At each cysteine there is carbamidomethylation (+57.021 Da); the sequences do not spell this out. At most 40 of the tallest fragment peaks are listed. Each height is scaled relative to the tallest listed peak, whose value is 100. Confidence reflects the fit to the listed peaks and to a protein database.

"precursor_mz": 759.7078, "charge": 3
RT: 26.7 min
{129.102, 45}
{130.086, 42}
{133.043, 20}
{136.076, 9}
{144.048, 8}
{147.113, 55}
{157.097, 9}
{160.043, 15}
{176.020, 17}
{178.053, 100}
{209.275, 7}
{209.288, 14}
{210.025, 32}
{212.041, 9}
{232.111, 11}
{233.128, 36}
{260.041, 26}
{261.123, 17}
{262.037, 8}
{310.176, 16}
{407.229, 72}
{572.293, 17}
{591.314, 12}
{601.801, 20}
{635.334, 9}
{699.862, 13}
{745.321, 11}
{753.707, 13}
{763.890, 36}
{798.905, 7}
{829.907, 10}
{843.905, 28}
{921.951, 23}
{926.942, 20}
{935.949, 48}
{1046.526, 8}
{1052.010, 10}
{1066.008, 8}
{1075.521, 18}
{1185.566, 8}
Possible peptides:
- CVDRVDRSTIPVQCPSPYK	90%
Calculated mass: 2276.1042 Da
Intensity explained: 62%
Backbone bonds with an ion: 7 of 18
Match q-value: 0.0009
Measured neutral mass: 2276.102 Da
What each peak is: [(147.113, "y1"), (310.176, "y2"), (407.229, "y3"), (591.314, "y5"), (1075.521, "y9"), (601.801, "b10++"), (699.862, "b12++"), (763.890, "b13++"), (843.905, "b14++"), (935.949, "b16++"), (1066.008, "b18++"), (129.102, "y1-H2O"), (130.086, "y1-NH3"), (1185.566, "b10-NH3"), (926.942, "b16-H2O++"), (133.043, "a1"), (232.111, "a2"), (753.707, "precursor-H2O+++"), (233.128, "int PY-CO"), (261.123, "int PY"), (136.076, "Imm-Y")]

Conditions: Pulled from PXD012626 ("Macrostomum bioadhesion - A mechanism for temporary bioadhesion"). Taxonomy: Macrostomum lignano. Sample conditions: strain: DV1; material: adhesive footprints. Digested with trypsin. The peptide ions were fragmented by HCD; the mass spectrometer was Q Exactive.